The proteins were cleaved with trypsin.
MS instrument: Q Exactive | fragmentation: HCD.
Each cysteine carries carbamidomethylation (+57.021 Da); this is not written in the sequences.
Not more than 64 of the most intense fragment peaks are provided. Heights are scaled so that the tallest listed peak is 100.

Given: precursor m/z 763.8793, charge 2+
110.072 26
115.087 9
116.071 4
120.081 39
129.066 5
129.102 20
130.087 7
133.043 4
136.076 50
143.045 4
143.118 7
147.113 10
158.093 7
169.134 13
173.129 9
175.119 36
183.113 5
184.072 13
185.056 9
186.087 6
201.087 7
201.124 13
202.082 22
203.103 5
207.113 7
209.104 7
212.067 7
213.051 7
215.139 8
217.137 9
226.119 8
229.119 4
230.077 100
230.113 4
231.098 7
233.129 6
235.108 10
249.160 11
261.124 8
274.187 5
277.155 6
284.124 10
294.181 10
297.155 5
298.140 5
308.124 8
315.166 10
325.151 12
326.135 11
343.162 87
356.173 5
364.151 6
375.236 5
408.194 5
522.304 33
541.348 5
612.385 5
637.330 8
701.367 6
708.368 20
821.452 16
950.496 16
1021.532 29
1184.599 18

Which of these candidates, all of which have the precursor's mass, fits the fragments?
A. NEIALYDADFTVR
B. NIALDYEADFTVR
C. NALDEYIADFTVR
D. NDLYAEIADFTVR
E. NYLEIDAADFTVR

Candidate D: NDLYAEIADFTVR.

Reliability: very strong
Identified fragments: 230.077 [b2], 343.162 [b3], 136.076 [imm Y], 120.081 [imm F], 175.119 [y1], 522.304 [y4], 1021.532 [y9], 202.082 [a2], 708.368 [y6], 1184.599 [y10], 950.496 [y8], 821.452 [y7], 201.124 [internal-TV], 325.151 [b3-H2O], 249.160 [internal-LY-CO], 326.135 [b3-NH3], 315.166 [a3], 235.108 [internal-YA], 173.129 [internal-TV-CO], 637.330 [y5], 212.067 [b2-H2O], 213.051 [b2-NH3], 158.093 [y1-NH3], 207.113 [internal-YA-CO], 201.087 [internal-AE], 277.155 [internal-LY], 364.151 [internal-YAE], 183.113 [internal-TV-H2O], 274.187 [y2], 375.236 [y3], 229.119 [internal-DL]